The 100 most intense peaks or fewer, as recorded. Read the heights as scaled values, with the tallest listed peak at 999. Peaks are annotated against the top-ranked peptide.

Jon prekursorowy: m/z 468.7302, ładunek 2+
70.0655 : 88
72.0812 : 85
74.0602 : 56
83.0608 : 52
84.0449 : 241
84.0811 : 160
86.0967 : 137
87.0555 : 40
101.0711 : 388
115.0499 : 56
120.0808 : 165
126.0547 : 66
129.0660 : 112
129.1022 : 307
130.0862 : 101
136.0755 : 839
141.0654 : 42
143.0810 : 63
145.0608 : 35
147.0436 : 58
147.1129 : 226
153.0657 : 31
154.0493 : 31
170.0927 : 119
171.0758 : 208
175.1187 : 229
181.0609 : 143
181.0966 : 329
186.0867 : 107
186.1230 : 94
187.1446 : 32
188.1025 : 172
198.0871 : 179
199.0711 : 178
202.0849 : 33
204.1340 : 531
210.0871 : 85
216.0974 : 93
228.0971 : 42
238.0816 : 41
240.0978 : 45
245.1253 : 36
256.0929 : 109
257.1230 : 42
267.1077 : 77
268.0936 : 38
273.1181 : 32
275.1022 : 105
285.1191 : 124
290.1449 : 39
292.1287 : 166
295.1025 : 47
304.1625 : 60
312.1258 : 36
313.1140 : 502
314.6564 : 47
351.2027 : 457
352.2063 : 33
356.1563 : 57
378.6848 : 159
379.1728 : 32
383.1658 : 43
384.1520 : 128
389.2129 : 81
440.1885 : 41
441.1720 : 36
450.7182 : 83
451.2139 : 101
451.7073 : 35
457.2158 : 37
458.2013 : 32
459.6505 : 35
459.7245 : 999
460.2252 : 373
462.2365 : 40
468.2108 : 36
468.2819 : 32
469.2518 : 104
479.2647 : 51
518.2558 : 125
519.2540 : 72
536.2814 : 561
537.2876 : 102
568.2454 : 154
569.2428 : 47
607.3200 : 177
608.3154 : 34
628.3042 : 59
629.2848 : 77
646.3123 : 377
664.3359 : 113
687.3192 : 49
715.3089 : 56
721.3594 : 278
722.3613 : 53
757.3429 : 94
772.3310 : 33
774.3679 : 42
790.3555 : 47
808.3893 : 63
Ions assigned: 84.0449 is imm Q-NH3, 84.0811 is imm K-NH3, 87.0555 is int(GG-CO), 101.0711 is a(1), 115.0499 is int(GG), 120.0808 is imm F, 129.0660 is int(GA), 129.1022 is y(1)-H2O, 130.0862 is y(1)-NH3, 145.0608 is int(SG), 147.1129 is y(1), 186.0867 is int(GQ), 186.1230 is y(2)-H2O, 188.1025 is a(2), 198.0871 is b(2)-H2O, 199.0711 is b(2)-NH3, 204.1340 is y(2), 216.0974 is b(2), 245.1253 is a(3), 256.0929 is b(3)-NH3, 257.1230 is int(AGQ), 273.1181 is b(3), 304.1625 is y(6)^2+, 312.1258 is b(4)-H2O, 313.1140 is b(4)-NH3, 351.2027 is y(3), 352.2063 is y(3) 13C, 383.1658 is b(5)-H2O, 384.1520 is b(5)-NH3, 440.1885 is b(6)-H2O, 441.1720 is b(6)-NH3, 458.2013 is b(6), 459.7245 is precursor-H2O^2+, 460.2252 is precursor-H2O^2+ 13C, 462.2365 is y(4)-NH3, 479.2647 is y(4), 536.2814 is y(5), 537.2876 is y(5) 13C, 568.2454 is b(7)-H2O, 607.3200 is y(6), 664.3359 is y(7), 715.3089 is b(8)-H2O, 721.3594 is y(8), 722.3613 is y(8) 13C, 772.3310 is b(9)-H2O, 790.3555 is b(9), 808.3893 is y(9)
Top candidate: QSGGAGQFGK (0.99)
Elemental formula: C39H61N13O14
Precursor error: -0.3 ppm
Matched intensity: 60%
Observed mass: 935.446 Da
Likely co-fragmented peptide: YQQEVDR (2+), giving 175.1187 is y(1), 290.1449 is y(2), 292.1287 is b(2), 389.2129 is y(3), 518.2558 is y(4), 646.3123 is y(5), 774.3679 is y(6)

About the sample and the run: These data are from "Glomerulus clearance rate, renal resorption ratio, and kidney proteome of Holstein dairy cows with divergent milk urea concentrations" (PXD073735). Sample: Bos taurus. Conditions of this sample: strain: German Holstein; material: kidney cortex and medulla; medium: total mixed ration, 15% crude protein. The peptides come from proteins digested with trypsin. The peptides were measured on Q Exactive HF.